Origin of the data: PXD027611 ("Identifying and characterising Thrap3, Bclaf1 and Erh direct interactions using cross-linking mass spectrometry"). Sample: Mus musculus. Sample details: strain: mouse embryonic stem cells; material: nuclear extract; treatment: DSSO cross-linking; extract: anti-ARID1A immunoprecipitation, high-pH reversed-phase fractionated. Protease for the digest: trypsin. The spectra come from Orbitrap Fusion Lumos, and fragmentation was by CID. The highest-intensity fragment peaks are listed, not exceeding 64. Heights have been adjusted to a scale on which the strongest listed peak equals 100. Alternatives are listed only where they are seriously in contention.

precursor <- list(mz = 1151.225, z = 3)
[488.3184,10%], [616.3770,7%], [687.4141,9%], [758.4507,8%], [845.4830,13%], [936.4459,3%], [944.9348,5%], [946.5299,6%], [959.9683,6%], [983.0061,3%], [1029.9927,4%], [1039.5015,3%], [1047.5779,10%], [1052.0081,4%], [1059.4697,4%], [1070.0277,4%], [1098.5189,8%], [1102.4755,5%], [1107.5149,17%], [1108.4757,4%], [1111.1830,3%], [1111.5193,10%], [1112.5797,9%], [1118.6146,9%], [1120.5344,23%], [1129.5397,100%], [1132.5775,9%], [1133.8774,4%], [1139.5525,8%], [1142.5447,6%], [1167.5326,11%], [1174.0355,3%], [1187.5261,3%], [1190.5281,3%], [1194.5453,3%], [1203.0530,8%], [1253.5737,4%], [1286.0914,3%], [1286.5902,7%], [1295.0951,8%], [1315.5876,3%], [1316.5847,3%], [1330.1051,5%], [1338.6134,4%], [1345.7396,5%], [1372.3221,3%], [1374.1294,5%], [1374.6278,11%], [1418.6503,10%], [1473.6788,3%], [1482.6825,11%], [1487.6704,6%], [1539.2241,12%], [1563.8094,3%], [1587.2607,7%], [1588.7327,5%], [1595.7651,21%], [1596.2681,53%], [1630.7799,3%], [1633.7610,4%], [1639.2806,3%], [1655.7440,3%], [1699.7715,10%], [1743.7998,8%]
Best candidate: QASSPNSSTAQQQTATTQASMNLATTSAAQLISR
ID confidence: fairly high
Formula: C138H235N45O56S
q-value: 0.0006
Protein match: Polyhomeotic-like protein 1 (Phc1, Q64028)
Position in protein: 83-116
Species: Mus musculus
Observed mass: 3450.653 Da
Order not shown by the fragments: Q1-Q11, T14-A15, T16-A19, S20-M21, N22-L23, L31-R34
Peak labels:
488.3184 → y4
616.3770 → y5
687.4141 → y6
758.4507 → y7
845.4830 → y8
946.5299 → y9
983.0061 → y19++
1047.5779 → y10
1059.4697 → b11
1118.6146 → y11
1187.5261 → b12
1315.5876 → b13
1316.5847 → b13 iso1
1345.7396 → y13
1487.6704 → b15
1563.8094 → y15